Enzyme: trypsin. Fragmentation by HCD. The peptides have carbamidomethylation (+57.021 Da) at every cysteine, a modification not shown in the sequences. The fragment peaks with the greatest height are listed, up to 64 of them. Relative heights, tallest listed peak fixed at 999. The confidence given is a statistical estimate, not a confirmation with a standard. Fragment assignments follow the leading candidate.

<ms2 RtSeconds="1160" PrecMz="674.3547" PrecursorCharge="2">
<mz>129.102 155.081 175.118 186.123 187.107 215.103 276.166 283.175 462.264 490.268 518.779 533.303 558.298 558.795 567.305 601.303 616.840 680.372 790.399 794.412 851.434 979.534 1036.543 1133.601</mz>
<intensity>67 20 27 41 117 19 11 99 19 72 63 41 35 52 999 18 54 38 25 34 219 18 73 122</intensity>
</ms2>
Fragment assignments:
y1 175.118
y2 276.166
y4 462.264
y5 533.303
y6 680.372
y7 794.412
y8 851.434
y9 979.534
y9++ 490.268
y10 1036.543
y10++ 518.779
y11 1133.601
y11++ 567.305
y12++ 616.840
b2 215.103
y11-H2O++ 558.298
y11-NH3++ 558.795
a2 187.107
int(PG) 155.081
int(GK) 186.123
int(PGK) 283.175
Best match: DVPGKGNFASVTR
Reliability: 99%
Lower-ranked matches: n/a
Mods: none
Monoisotopic mass: 1346.6943 Da
Mass error: +0.4 ppm
Backbone bonds with an ion: 11 of 12
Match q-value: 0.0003
Observed mass: 1346.695 Da
Order taken from the database: S10-V11